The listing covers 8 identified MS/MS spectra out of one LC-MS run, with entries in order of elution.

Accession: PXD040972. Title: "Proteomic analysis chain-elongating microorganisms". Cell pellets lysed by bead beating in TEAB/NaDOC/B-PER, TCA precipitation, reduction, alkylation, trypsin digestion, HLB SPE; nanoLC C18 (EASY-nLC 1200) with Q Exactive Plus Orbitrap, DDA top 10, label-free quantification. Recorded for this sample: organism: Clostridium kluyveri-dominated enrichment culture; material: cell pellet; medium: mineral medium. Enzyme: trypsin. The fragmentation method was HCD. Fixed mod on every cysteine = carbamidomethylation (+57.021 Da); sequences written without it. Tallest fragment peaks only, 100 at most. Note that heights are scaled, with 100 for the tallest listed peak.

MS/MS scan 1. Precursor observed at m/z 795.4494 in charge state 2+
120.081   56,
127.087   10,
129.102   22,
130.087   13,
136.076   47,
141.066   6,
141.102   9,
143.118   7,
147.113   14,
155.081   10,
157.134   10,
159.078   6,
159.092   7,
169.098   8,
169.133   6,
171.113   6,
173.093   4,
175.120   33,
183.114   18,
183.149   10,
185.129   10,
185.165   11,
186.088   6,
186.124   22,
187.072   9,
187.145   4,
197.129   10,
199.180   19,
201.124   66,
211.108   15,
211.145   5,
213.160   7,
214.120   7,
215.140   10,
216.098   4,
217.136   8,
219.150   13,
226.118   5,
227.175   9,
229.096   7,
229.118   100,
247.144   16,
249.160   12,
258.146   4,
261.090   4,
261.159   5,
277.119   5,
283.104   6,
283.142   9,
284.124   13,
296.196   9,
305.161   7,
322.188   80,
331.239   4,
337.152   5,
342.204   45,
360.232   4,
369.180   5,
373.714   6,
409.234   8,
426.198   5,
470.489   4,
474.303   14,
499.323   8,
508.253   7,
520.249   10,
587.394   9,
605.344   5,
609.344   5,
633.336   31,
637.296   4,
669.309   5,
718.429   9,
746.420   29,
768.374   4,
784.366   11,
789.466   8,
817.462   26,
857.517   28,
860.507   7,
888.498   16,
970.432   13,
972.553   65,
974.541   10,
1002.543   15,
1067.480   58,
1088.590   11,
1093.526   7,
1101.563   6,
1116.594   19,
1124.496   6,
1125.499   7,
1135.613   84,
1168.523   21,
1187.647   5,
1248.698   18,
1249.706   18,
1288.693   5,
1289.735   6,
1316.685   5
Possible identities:
  EVIIYN(deam)GNVISLVR, very high
Calculated monoisotopic mass: 1588.8825 Da
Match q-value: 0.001
Order not fixed by the main ion series: E1-V2, G7-V9, S11-V13
Peak identities:
y1 +R: 175.120
y4 +SLV: 474.303
y5 +I: 587.394
y8 +GNV: 857.517
y9 +N(deam): 972.553
y10 +Y: 1135.613
y11 +I: 1248.698
b2 +EV: 229.118
b3 +I: 342.204
b10: 1116.594
b2-H2O: 211.108
a2: 201.124
immonium Y: 136.076
y11 13C: 1249.706

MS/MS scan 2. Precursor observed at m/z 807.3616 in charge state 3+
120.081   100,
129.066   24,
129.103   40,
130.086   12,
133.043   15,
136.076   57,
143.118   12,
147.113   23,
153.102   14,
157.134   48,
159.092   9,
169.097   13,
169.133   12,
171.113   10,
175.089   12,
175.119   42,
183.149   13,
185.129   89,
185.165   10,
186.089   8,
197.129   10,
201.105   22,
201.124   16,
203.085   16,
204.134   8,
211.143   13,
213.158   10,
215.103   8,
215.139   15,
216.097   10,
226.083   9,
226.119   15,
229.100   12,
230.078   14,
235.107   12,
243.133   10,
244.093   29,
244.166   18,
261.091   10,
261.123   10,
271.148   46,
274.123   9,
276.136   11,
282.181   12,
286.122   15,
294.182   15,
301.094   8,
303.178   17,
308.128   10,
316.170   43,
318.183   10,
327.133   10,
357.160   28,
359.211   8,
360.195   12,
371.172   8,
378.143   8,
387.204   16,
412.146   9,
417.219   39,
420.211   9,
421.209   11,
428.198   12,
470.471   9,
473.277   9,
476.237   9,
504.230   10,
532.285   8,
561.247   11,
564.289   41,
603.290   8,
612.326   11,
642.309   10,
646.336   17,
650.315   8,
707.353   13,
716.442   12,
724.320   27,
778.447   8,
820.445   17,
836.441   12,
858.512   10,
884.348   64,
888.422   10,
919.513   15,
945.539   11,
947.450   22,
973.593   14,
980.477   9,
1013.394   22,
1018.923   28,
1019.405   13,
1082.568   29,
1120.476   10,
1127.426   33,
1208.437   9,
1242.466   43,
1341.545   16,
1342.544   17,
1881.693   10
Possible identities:
  IAMAPM(ox)GAFGLVDNECCFNQR picked at isotope +3, very high
Calculated monoisotopic mass: 2416.0432 Da
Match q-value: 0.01
Order not fixed by the main ion series: I1-A2, P5-L11
Peak identities:
y1 +R: 175.119
y2 +Q: 303.178
y3 +N: 417.219
y4 +F: 564.289
y5 +C: 724.320
y6 +C: 884.348
y7 +E: 1013.394
y8 +N: 1127.426
y9 +D: 1242.466
y10 +V: 1341.545
b2 +IA: 185.129
b3 +M: 316.170
b4 +A: 387.204
a2: 157.134
a4: 359.211
int AMA: 274.123
int GAF: 276.136
int FGL: 318.183
int AMAP: 371.172
immonium F: 120.081
immonium C(cam): 133.043
y10 13C: 1342.544

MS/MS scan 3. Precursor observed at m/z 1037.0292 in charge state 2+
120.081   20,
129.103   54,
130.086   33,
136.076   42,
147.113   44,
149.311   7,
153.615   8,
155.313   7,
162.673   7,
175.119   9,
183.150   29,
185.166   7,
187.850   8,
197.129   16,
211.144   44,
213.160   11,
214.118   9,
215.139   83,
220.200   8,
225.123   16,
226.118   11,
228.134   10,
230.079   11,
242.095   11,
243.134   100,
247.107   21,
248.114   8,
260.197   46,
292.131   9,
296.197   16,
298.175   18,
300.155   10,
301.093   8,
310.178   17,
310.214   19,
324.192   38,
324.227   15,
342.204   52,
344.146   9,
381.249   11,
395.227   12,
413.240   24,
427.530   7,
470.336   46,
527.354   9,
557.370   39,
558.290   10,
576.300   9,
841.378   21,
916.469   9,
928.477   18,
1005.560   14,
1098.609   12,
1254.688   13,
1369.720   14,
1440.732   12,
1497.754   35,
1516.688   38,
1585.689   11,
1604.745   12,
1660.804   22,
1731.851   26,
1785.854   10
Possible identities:
  ELVAYGADNVLYADSPLLK with a sodium ion in place of a proton (+21.982 Da) (unlocalised), high
Peak identities:
y1 +K: 147.113
y2 +L: 260.197
y4 +PL: 470.336
y5 +S: 557.370
y8 +YAD(na): 928.477
y11 +NVL: 1254.688
y12 +D: 1369.720
y13 +A: 1440.732
y14 +G: 1497.754
y15 +Y: 1660.804
y16 +A: 1731.851
b2 +EL: 243.134
b3 +V: 342.204
b4 +A: 413.240
b5 +Y: 576.300
b14: 1516.688
y1-H2O: 129.103
y1-NH3: 130.086
b2-H2O: 225.123
b3-H2O: 324.192
b4-H2O: 395.227
b5-H2O: 558.290
b15-H2O: 1585.689
a2: 215.139
int PL-CO: 183.150
int LV-CO: 185.166
int PL: 211.144
int LV: 213.160
int NV: 214.118
int DN: 230.079
int AYG: 292.131
int SPL: 298.175
int PLL: 324.227
immonium Y: 136.076

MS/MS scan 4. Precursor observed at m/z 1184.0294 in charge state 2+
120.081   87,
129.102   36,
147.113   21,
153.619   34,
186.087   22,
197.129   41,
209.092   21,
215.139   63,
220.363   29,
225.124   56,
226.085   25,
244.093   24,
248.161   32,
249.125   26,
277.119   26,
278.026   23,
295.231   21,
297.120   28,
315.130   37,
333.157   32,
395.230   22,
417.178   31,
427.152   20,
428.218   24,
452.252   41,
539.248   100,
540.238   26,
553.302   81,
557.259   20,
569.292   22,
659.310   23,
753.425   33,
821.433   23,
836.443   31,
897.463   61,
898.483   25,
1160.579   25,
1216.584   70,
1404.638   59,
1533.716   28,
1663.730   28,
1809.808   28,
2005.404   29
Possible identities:
  ELENAFEEGMGFDGSSITGFTK picked at isotope +1, very high
Calculated monoisotopic mass: 2365.0420 Da
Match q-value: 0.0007
Order not fixed by the main ion series: E1-A5, F6-E7, G9-M10, G11-D13, G14-S15, S16-I17
Peak identities:
y1 +K: 147.113
y2 +T: 248.161
y3 +F: 395.230
y4 +G: 452.252
y5 +T: 553.302
y7 +SI: 753.425
y9 +GS: 897.463
y12 +GFD: 1216.584
y14 +GM: 1404.638
y15 +E: 1533.716
y17 +FE: 1809.808
b5: 557.259
y1-H2O: 129.102
b2-H2O: 225.124
b5-H2O: 539.248
b5-NH3: 540.238
a2: 215.139
int NA: 186.087
int EN-H2O: 226.085
int EN: 244.093
int FT: 249.125
int FE: 277.119
int ENA-H2O: 297.120
int ENA: 315.130
int NAF: 333.157
int LENA: 428.218
immonium F: 120.081

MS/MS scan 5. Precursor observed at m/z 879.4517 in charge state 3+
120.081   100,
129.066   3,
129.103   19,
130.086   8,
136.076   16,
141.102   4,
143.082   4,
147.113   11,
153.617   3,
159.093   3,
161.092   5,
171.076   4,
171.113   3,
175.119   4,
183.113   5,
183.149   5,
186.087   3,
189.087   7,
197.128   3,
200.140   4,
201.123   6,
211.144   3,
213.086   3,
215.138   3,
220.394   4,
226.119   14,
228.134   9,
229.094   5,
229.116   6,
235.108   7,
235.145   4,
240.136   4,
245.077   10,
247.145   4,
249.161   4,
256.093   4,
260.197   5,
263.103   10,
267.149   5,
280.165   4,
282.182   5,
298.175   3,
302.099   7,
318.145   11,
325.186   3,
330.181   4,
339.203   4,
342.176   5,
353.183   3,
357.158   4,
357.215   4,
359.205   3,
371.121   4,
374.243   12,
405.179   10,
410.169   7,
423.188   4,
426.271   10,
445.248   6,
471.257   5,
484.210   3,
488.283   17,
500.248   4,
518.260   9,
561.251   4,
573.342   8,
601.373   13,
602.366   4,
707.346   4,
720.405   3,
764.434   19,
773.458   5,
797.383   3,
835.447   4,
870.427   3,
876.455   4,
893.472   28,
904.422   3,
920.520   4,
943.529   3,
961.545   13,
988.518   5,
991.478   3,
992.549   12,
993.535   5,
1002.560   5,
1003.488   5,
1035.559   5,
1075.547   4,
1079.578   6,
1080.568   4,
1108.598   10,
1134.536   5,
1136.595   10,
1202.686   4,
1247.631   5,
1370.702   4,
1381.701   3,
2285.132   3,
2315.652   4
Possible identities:
  STFSIKPTVFFDEGSVEYLNNLK picked at isotope +1, very high
Calculated monoisotopic mass: 2634.3217 Da
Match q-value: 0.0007
Order not fixed by the main ion series: S1-T2, F3-S4, I5-V9, F11-D12
Peak identities:
y1 +K: 147.113
y2 +L: 260.197
y3 +N: 374.243
y4 +N: 488.283
y5 +L: 601.373
y6 +Y: 764.434
y7 +E: 893.472
y8 +V: 992.549
y9 +S: 1079.578
y10 +G: 1136.595
b2 +ST: 189.087
b4 +FS: 423.188
b9: 961.545
b10 +F: 1108.598
b12 +FD: 1370.702
y1-H2O: 129.103
y1-NH3: 130.086
y3-NH3: 357.215
y4-NH3: 471.257
y7-NH3: 876.455
y11-H2O: 1247.631
b2-H2O: 171.076
b3-H2O: 318.145
b4-H2O: 405.179
b5-H2O: 518.260
b9-H2O: 943.529
a2: 161.092
int SI-H2O: 183.113
int LN-CO: 200.140
int SI: 201.123
int LN: 228.134
int NN: 229.094
int FS: 235.108
int DE: 245.077
int VF: 247.145
int FD: 263.103
int PTV-H2O: 280.165
int PTV: 298.175
int DEG: 302.099
int LNN: 342.176
int FFD: 410.169
int SIKP: 426.271
int PTVF: 445.248
int PTVFFD: 707.346
immonium F: 120.081
immonium Y: 136.076

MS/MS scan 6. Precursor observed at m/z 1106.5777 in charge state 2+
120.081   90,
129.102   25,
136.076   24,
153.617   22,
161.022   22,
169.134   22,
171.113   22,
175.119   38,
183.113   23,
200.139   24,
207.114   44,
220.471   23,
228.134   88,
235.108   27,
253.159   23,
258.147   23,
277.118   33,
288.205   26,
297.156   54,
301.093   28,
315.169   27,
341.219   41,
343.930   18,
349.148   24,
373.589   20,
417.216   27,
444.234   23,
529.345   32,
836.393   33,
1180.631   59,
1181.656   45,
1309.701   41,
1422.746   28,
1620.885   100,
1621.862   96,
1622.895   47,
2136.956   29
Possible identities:
  INSFEPTLEFYNQVQIIR picked at isotope +1, very high
Calculated monoisotopic mass: 2210.1372 Da
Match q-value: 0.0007
Order not fixed by the main ion series: I1-N2, F4-E5, P6-T7, F10-V14, Q15-I16
Peak identities:
y1 +R: 175.119
y2 +I: 288.205
y4 +QI: 529.345
y9: 1180.631
y10 +E: 1309.701
y11 +L: 1422.746
y13 +PT: 1620.885
b2 +IN: 228.134
b3 +S: 315.169
b3-H2O: 297.156
a2: 200.139
int SF-CO: 207.114
int SF: 235.108
int FE: 277.118
int VQI: 341.219
immonium F: 120.081
immonium Y: 136.076

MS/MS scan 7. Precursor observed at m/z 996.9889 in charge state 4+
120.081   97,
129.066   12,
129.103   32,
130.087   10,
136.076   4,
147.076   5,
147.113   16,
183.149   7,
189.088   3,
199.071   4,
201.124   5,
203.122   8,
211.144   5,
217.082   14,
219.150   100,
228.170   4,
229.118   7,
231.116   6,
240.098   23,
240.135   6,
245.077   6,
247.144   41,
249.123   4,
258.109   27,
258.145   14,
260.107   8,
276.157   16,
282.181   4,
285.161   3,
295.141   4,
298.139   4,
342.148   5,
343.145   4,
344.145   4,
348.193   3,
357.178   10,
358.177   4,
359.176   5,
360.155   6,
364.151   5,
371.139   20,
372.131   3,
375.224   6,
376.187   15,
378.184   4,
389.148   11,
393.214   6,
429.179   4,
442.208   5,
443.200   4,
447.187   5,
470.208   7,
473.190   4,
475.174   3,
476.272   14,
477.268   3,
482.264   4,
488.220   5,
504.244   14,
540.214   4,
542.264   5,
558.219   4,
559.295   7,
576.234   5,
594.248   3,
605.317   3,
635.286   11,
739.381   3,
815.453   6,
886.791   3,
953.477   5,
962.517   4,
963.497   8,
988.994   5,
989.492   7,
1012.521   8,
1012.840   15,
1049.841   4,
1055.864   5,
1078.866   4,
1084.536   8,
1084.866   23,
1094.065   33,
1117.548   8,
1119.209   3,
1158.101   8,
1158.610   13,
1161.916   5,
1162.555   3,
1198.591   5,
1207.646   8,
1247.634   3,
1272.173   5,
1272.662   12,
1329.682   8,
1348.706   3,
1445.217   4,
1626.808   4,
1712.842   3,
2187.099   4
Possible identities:
  FVEQMVSEFTEN(deam)EVKPIAAEIDETERFPLETVEK, high
  FVEQMVSEFTENEVKPIAAEIDETERFPLETVEK picked at isotope +1, very low
The 1 Da shift has two readings: isotope or deamidation.
Calculated monoisotopic mass: 3983.9238 Da
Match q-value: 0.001
Order not fixed by the main ion series: F1-V2, S7-E11, P16-I17, A19-D22, T24-R26, P28-L29
Peak identities, assuming the first:
y1 +K: 147.113
y2 +E: 276.157
y3 +V: 375.224
y4 +T: 476.272
y5 +E: 605.317
y7 +PL: 815.453
y8 +F: 962.517
y11 +TER: 1348.706
y12^2 +E: 739.381
y16^2: 953.477
y17^2 +A: 988.994
y19^2 +PI: 1094.065
y20^2 +K: 1158.101
y21^2 +V: 1207.646
y22^2 +E: 1272.173
y23^2 +N(deam): 1329.682
y23^3: 886.791
y28^3: 1084.536
y29^3 +V: 1117.548
b2 +FV: 247.144
b3 +E: 376.187
b4 +Q: 504.244
b5 +M: 635.286
y1-H2O: 129.103
y1-NH3: 130.087
y2-H2O: 258.145
b3-H2O: 358.177
a2: 219.150
a3: 348.193
int PI-CO: 183.149
int SE-CO: 189.088
int SE-H2O: 199.071
int TV: 201.124
int MV-CO: 203.122
int PI: 211.144
int SE: 217.082
int VK: 228.170
int VE: 229.118
int MV: 231.116
int EQ-H2O: 240.098
int EN(deam): 245.077
int FT: 249.123
int EQ: 258.109
int QM: 260.107
int PIA: 282.181
int N(deam)EV: 344.145
int VEQ: 357.178
int QMV: 359.176
int SEF: 364.151
int EQM-H2O: 371.139
int EQM: 389.148
int EN(deam)EV: 473.190
int PIAAE: 482.264
int VEQM: 488.220
immonium F: 120.081
y17^2 13C: 989.492
y28^3 13C: 1084.866
y20^2 13C: 1158.610

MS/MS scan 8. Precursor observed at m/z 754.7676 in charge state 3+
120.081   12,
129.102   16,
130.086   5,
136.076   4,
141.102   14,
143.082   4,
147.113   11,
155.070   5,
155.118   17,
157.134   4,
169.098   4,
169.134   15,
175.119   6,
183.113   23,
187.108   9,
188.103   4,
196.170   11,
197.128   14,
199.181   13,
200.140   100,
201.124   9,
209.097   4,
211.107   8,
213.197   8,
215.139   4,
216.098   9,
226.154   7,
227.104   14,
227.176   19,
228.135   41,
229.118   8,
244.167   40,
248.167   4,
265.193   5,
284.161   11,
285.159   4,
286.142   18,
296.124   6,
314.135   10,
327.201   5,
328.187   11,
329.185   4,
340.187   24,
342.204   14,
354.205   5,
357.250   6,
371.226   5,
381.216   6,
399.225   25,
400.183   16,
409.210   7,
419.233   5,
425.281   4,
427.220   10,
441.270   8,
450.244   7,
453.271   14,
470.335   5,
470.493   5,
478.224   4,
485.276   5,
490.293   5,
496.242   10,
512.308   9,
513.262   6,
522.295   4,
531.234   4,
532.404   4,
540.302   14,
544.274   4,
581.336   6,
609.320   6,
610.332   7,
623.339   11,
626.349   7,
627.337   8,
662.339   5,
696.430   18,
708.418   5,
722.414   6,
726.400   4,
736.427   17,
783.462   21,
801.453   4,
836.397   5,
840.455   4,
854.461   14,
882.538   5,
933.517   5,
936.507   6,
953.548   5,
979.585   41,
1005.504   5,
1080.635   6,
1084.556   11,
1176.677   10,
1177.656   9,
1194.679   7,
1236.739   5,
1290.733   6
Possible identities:
  NIGDILIDVLNTPVSPELLPK picked at isotope +2, very high
Calculated monoisotopic mass: 2259.2726 Da
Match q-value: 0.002
Order not fixed by the main ion series: N1-I2, I7-D8, V9-L10, P16-E17
Peak identities:
y1 +K: 147.113
y2 +P: 244.167
y3 +L: 357.250
y4 +L: 470.335
y6 +PE: 696.430
y7 +S: 783.462
y8 +V: 882.538
y9 +P: 979.585
y9^2: 490.293
y10 +T: 1080.635
y11 +N: 1194.679
b2 +NI: 228.135
b3 +G: 285.159
b4 +D: 400.183
b5 +I: 513.262
b6 +L: 626.349
b8 +ID: 854.461
y1-H2O: 129.102
y1-NH3: 130.086
y2-H2O: 226.154
y11-H2O: 1176.677
y11-NH3: 1177.656
y12-NH3: 1290.733
b2-NH3: 211.107
b5-NH3: 496.242
b6-NH3: 609.320
b7-NH3: 722.414
b9-NH3: 936.507
a2: 200.140
a5: 485.276
int VS-H2O: 169.098
int PV-CO: 169.134
int VS: 187.108
int NT-CO: 188.103
int PV: 197.128
int IL-CO: 199.181
int DI-CO: 201.124
int NT: 216.098
int PE: 227.104
int IL: 227.176
int DI: 229.118
int PVS: 284.161
int IGD: 286.142
int SPE-H2O: 296.124
int SPE: 314.135
int VLN: 327.201
int IDV: 328.187
int LNT: 329.185
int PEL: 340.187
int DIL: 342.204
int PVSP: 381.216
int IGDI: 399.225
int SPEL: 427.220
int LIDV: 441.270
int PELL: 453.271
int PVSPEL: 623.339